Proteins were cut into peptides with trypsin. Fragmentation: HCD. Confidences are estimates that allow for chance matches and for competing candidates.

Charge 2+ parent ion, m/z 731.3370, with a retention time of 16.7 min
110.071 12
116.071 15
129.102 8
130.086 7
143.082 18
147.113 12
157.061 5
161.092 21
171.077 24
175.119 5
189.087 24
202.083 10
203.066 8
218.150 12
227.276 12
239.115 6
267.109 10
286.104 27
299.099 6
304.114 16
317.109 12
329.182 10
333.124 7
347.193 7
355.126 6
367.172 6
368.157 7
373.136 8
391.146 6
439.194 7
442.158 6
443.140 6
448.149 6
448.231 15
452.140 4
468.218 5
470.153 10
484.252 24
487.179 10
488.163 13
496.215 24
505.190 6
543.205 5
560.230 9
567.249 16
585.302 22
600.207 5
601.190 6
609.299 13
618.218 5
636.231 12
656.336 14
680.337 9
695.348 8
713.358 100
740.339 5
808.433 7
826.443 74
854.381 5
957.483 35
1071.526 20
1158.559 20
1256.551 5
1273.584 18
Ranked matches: {"STDSNMLGATHEAK": 0.99}
Mods: none; Calculated monoisotopic mass: 1460.6566 Da; Precursor error: +2.0 ppm; Intensity explained: 77%; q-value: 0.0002
Annotation:
110.071 12 immonium H
116.071 15 ?
129.102 8 y1-H2O
130.086 7 y1-NH3
143.082 18 ?
147.113 12 y1
157.061 5 ?
161.092 21 a2
171.077 24 b2-H2O
175.119 5 ?
189.087 24 b2
202.083 10 int SN
203.066 8 int DS
218.150 12 y2
227.276 12 ?
239.115 6 int TH
267.109 10 int HE
286.104 27 b3-H2O
299.099 6 int DSN-H2O
304.114 16 b3
317.109 12 int DSN
329.182 10 y3-H2O
333.124 7 int SNM
347.193 7 y3
355.126 6 ?
367.172 6 int GATH
368.157 7 int THE
373.136 8 b4-H2O
391.146 6 b4
439.194 7 int ATHE
442.158 6 ?
443.140 6 ?
448.149 6 int DSNM
448.231 15 ?
452.140 4 ?
468.218 5 ?
470.153 10 ?
484.252 24 y4
487.179 10 b5-H2O
488.163 13 b5-NH3
496.215 24 ?
505.190 6 b5
543.205 5 ?
560.230 9 ?
567.249 16 ?
585.302 22 y5
600.207 5 ?
601.190 6 ?
609.299 13 ?
618.218 5 b6-H2O
636.231 12 b6
656.336 14 y6
680.337 9 ?
695.348 8 y7-H2O
713.358 100 y7
740.339 5 ?
808.433 7 y8-H2O
826.443 74 y8
854.381 5 ?
957.483 35 y9
1071.526 20 y10
1158.559 20 y11
1256.551 5 y12-NH3
1273.584 18 y12